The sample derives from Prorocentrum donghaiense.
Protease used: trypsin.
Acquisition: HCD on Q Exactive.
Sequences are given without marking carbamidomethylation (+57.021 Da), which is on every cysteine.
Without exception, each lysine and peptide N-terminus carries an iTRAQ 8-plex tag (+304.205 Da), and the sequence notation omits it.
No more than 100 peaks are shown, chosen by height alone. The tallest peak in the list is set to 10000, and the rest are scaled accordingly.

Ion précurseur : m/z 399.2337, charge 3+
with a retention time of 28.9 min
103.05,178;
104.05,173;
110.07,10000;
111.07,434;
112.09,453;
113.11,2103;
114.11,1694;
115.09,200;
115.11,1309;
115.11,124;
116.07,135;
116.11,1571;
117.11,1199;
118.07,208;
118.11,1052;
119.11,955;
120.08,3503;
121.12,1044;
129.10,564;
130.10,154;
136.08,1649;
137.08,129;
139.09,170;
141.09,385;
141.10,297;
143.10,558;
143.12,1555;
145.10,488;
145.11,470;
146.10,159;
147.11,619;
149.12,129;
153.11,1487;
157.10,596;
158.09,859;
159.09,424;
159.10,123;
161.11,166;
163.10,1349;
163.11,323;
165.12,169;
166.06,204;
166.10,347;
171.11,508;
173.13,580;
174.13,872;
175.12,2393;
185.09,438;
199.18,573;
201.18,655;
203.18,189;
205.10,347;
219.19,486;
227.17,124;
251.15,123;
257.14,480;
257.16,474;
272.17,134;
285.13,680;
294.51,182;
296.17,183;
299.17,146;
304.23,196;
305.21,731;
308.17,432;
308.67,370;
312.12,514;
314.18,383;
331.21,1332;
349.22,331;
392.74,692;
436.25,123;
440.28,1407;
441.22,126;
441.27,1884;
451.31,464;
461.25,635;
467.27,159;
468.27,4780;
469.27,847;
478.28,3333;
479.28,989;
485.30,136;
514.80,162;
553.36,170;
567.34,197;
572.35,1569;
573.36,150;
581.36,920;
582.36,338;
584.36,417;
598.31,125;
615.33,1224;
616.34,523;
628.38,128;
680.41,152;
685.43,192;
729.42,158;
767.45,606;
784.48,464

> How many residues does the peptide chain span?
7 residues long.

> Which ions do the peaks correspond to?
175.12 y1 +R, 331.21 y3 +GV, 478.28 y4 +F, 615.33 y5 +H, 308.17 y5(2+), 468.27 b1 +Y, 581.36 b2 +I, 158.09 y1-NH3, 257.16 y2-NH3, 314.18 y3-NH3, 461.25 y4-NH3, 598.31 y5-NH3, 440.28 a1, 553.36 a2, 129.10 internal-GV-CO, 157.10 internal-GV, 205.10 internal-FG, 251.15 internal-IH, 257.14 internal-HF-CO, 285.13 internal-HF, 110.07 imm H, 112.09 imm R-NH3, 136.08 imm Y, 113.11 tag reporter, 114.11 tag reporter, 115.11 tag reporter, 115.11 tag reporter, 116.11 tag reporter, 117.11 tag reporter, 118.11 tag reporter, 119.11 tag reporter, 121.12 tag reporter, 111.07 imm H 13C, 137.08 imm Y 13C, 469.27 b1 13C, 479.28 y4 13C, 582.36 b2 13C, 616.34 y5 13C

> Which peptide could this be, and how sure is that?
YIHFGVR (secure)

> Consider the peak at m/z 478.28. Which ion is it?
m/z 478.28: y4, the last 4 residues (FGVR), charge 1+.

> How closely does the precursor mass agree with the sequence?
The expected m/z is 399.2345, making the error -2.0 ppm.